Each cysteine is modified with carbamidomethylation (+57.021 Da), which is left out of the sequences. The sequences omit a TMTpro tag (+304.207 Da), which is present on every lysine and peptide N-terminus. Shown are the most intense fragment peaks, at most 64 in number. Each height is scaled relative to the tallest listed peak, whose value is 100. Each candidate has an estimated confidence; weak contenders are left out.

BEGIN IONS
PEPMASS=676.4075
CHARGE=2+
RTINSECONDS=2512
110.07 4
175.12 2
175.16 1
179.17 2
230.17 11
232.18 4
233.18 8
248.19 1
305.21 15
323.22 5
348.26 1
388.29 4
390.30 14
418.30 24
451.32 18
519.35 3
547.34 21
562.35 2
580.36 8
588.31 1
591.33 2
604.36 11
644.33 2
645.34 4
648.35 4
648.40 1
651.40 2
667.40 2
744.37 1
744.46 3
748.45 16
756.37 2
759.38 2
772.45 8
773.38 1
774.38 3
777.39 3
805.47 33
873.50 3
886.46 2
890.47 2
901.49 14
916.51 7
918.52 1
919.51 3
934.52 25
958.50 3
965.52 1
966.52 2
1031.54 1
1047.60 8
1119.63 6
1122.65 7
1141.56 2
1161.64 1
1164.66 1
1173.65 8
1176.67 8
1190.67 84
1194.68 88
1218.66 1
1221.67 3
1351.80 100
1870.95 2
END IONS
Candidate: IEGPAEK
Probability: 99%
Lower-ranked matches: none found
PTMs: only the fixed ones
Precursor error: +0.0 ppm
Explained intensity: 52%
Cleavages seen: 6 of 6
Neutral mass: 1350.800 Da
Peak labels:
mz,ion
305.21,whole tag
390.30,a1
418.30,b1
451.32,y1
519.35,a2
547.34,b2
562.35,y2-H2O
580.36,y2
604.36,b3
651.40,y3
667.40,parent-H2O++
744.46,a5
748.45,y4
772.45,b5
805.47,y5
873.50,a6
901.49,b6
916.51,y6-H2O
934.52,y6
1351.80,parent

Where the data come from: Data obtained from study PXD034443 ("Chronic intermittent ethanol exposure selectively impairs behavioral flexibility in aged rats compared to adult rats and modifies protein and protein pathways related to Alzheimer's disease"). Organism of origin: Rattus norvegicus. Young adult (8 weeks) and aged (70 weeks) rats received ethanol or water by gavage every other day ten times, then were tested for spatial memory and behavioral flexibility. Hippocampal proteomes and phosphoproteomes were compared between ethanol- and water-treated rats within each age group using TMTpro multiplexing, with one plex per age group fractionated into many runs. Recorded for this sample: material: hippocampus; time: aged (70 weeks old at start); tmt mix: ethanol gavage and water gavage rats; fraction: 22. The sample was digested using trypsin. Instrument of acquisition: Q Exactive HF.